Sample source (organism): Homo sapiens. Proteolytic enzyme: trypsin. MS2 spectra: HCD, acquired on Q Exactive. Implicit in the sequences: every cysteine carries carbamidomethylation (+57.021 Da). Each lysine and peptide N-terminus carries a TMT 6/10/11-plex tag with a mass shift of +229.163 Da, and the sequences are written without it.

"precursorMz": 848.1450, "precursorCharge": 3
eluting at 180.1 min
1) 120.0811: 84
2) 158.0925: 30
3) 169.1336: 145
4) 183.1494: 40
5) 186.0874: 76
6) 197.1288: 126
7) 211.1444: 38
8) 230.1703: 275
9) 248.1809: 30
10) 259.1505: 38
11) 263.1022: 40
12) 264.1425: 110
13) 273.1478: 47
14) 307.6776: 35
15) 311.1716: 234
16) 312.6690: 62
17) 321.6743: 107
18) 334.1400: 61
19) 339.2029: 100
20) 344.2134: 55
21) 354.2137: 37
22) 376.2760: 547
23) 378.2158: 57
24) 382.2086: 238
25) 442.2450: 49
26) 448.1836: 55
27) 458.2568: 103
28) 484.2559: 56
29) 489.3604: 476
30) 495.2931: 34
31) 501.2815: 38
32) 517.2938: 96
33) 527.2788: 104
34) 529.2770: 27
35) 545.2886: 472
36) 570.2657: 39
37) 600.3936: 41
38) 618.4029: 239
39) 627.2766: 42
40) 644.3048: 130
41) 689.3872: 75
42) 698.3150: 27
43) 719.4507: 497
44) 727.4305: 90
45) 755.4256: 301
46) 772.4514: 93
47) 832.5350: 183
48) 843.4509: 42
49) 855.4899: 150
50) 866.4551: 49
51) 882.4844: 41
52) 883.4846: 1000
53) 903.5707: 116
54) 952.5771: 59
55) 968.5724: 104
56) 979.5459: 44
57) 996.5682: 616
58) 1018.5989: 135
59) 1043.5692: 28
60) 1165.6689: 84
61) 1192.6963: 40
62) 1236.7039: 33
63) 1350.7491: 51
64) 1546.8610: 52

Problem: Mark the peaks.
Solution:
y1	376.28
y2	489.36
y3	618.40
y4	719.45
y5	832.54
y6	903.57
y7	1018.60
y8	1165.67
y9	1236.70
y10	1350.75
y12	1546.86
b1	344.21
b2	458.26
b3	545.29
b5	755.43
b6	883.48
b7	996.57
b9	1192.70
y3-H2O	600.39
b3-H2O	527.28
b6-NH3	866.46
b7-NH3	979.55
a3	517.29
a5	727.43
a6	855.49
a7	968.57
int NA-CO	158.09
int PV-CO	169.13
int PL-CO	183.15
int NA	186.09
int PV	197.13
int PL	211.14
int FD	263.10
int PVN	311.17
int AFD	334.14
int PLQ	339.20
int PVNA	382.21
int NAFD	448.18
int PVNAF	529.28
int PVNAFD	644.30
immonium F	120.08
intact tag	230.17

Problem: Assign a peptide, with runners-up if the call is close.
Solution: NNSPLQIPVNAFDALTELK (high, 99%)

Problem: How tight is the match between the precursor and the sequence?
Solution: By calculation the m/z is 848.1476, which means an error of -3.0 ppm.

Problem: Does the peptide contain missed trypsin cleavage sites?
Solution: No site was missed.

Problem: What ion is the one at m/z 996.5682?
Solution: At m/z 996.5682 the ion is b7, which denotes the first 7 residues (NNSPLQI), charge 1+.

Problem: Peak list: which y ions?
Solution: y1, y2, y3, y4, y5, y6, y7, y8, y9, y10 and y12.